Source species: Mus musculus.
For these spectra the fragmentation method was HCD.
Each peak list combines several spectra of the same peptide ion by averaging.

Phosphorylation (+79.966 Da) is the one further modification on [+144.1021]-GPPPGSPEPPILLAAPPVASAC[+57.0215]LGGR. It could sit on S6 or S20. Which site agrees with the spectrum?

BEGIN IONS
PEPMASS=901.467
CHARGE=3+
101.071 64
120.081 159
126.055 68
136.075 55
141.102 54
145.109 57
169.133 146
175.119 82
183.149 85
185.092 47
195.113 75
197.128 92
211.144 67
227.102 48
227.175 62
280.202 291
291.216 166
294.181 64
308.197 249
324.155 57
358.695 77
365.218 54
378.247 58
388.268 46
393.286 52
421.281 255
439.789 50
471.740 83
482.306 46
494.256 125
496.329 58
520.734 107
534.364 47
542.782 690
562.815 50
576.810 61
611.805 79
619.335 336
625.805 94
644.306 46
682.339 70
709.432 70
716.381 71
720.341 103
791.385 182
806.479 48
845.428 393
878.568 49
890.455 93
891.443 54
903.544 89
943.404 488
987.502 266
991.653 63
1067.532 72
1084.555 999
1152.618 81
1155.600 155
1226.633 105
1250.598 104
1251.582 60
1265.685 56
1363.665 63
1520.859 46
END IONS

A modification at S6 accounts for y11++ at 542.782, b8 at 943.404 and y11 at 1084.555, whereas one at S20 does not. The peptide is [+144.1021]-GPPPGS[+79.9663]PEPPILLAAPPVASAC[+57.0215]LGGR; the site is S6.

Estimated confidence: 0.99
Peaks accounted for:
- 1084.555: y11
- 542.782: y11++
- 943.404: b8
- 845.428: b8-H3PO4
- 619.335: b6-H3PO4
- 987.502: y10
- 421.281: int(PPIL)
- 308.197: int(PPI)
- 791.385: y8
- 1155.600: y12
- 169.133: int(PV-CO)
- 494.256: y10++
- 1226.633: y13
- 1250.598: b11
- 720.341: y7
- 890.455: y9
- 197.128: int(PV)
- 183.149: int(PI-CO)
- 175.119: y1
- 1152.618: b11-H3PO4
- 195.113: int(PP)
- 1067.532: y11-NH3
- 716.381: b7-H3PO4
- 211.144: int(PI)
- 294.181: int(PPV)
- 1363.665: b12
- 227.175: int(IL)
- 1251.582: b11 iso1
- 324.155: int(PEP)
- 145.109: whole tag
- 1265.685: b12-H3PO4
- 891.443: y9 iso1
- 365.218: int(APPV)
- 227.102: int(PE)
- 534.364: int(PPILL)
- 1520.859: b15-H3PO4